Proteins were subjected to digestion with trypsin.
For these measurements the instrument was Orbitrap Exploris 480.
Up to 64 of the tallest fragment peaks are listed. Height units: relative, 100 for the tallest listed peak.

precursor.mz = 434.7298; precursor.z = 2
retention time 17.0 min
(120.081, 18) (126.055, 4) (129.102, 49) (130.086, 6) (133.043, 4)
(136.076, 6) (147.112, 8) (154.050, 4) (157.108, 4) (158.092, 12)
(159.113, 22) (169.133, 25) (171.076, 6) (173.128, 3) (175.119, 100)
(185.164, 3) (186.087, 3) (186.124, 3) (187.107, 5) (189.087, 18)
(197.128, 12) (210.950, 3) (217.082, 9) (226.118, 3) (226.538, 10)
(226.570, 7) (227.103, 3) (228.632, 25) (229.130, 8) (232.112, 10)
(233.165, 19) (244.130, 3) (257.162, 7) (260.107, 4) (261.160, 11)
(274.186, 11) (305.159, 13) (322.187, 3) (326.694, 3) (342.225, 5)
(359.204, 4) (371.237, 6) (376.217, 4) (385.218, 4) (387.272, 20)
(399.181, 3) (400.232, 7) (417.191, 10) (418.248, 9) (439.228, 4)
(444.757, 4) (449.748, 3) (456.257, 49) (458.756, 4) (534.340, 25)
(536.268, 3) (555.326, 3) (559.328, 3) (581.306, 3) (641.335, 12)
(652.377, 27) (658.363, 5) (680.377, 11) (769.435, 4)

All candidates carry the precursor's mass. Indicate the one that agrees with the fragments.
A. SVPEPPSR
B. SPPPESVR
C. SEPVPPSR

Choose C, SEPVPPSR. The counts of b and y ions that match are 5 for A, 2 for B and 8 for C.

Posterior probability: 95%
Ion assignments: 157.108 (y1-H2O), 158.092 (y1-NH3), 175.119 (y1), 189.087 (a2), 217.082 (b2), 228.632 (y4++), 326.694 (y6++), 359.204 (y3), 439.228 (y4-NH3), 456.257 (y4), 555.326 (y5), 652.377 (y6)